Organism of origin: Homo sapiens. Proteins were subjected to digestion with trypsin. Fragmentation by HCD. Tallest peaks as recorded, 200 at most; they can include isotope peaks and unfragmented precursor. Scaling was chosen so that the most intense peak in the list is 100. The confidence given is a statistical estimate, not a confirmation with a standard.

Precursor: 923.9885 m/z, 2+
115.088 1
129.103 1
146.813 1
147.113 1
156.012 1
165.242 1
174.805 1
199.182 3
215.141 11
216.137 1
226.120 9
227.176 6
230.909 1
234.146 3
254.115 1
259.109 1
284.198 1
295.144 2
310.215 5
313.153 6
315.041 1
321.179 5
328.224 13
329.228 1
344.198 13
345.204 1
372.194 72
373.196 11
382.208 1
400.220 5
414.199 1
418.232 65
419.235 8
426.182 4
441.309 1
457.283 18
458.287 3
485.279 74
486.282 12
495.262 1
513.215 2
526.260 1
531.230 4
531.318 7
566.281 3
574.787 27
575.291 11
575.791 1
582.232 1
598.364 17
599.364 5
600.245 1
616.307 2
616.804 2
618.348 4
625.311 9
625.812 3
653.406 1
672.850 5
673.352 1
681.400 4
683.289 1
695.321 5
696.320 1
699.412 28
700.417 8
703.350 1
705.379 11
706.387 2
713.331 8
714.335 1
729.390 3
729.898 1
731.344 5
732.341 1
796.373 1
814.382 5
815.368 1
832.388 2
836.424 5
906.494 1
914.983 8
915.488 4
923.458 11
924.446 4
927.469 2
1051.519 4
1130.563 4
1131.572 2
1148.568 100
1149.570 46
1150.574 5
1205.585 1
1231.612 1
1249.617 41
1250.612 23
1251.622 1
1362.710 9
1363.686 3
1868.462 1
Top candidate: [Gln->pyro-Glu]-QFILLTPQSMSSLPSSK, 0.99
Modifications: cyclisation to pyroglutamate on the N-terminus; Chemical formula: C83H135N19O26S; Calculated monoisotopic mass: 1845.9546 Da; Mass error: +4.2 ppm; Share of listed intensity explained: 91%; Bond coverage: 14 of 16; From protein: Structural maintenance of chromosomes protein 6 (SMC6, Q96SB8); Species: Homo sapiens; Measured neutral mass: 1845.962 Da
Ions assigned: y1-H2O = 129.103, y1 = 147.113, internal IL-CO = 199.182, internal LT = 215.141, y2-H2O = 216.137, internal PQ = 226.120, internal IL = 227.176, y2 = 234.146, b2 = 259.109, internal PQS-H2O = 295.144, internal LLT-H2O = 310.215, internal PQS = 313.153, y3 = 321.179, internal LLT = 328.224, internal LLT isotope = 329.228, a3 = 344.198, a3 isotope = 345.204, b3 = 372.194, b3 isotope = 373.196, y4-H2O = 400.220, internal TPQS = 414.199, y4 = 418.232, y4 isotope = 419.235, internal ILLT = 441.309, a4 = 457.283, a4 isotope = 458.287, b4 = 485.279, b4 isotope = 486.282, y10++ = 526.260, internal PQSMS = 531.230, y5 = 531.318, y11++ = 574.787, y11++ isotope = 575.291, y11++ 2nd isotope = 575.791, b5 = 598.364, b5 isotope = 599.364, y12-H2O++ = 616.307, y12-H2O++ isotope = 616.804, y6 = 618.348, y12++ = 625.311, y12++ isotope = 625.812, y13-H2O++ = 672.850, y13-H2O++ isotope = 673.352, b6-H2O = 681.400, b6 = 699.412, b6 isotope = 700.417, y7 = 705.379, y7 isotope = 706.387, y14-H2O++ = 729.390, y14-H2O++ isotope = 729.898, y8 = 836.424, prec-H2O++ = 914.983, prec-H2O++ isotope = 915.488, y10 = 1051.519, y11-H2O = 1130.563, y11-H2O isotope = 1131.572, y11 = 1148.568, y11 isotope = 1149.570, y11 2nd isotope = 1150.574, y12-H2O = 1231.612, y12 = 1249.617, y12 isotope = 1250.612, y12 2nd isotope = 1251.622, y13 = 1362.710